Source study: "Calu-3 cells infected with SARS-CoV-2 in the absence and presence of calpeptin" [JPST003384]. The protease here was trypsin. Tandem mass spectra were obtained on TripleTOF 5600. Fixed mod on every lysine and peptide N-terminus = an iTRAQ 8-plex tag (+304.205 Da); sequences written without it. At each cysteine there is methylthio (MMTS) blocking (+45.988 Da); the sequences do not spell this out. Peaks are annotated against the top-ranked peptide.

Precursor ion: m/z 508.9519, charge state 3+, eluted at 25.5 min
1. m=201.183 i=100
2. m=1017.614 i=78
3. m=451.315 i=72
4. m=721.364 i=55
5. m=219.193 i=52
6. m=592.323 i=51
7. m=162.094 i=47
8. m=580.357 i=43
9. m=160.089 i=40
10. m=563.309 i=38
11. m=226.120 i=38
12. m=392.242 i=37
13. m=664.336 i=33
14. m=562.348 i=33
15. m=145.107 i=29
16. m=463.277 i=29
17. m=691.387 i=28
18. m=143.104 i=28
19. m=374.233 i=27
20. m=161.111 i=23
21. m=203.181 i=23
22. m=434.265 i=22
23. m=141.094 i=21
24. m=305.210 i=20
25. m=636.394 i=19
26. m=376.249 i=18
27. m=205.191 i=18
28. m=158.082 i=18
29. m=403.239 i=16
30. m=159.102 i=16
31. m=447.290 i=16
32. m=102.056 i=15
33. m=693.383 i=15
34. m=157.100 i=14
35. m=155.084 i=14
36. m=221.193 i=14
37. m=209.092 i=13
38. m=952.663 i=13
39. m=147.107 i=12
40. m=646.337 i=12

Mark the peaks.
y1 +K 451.315
y4++ +PEQ 403.239
b1 +S 392.242
b2 +A 463.277
b3 +E 592.323
y2-NH3 562.348
y3-NH3 691.387
tag ion 305.210

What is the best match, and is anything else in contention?
SAEQPEQK
Estimated confidence: 0.90
Alternative assignments: SAEQPQEK (confidence 0.05)

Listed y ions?
y1 and y4.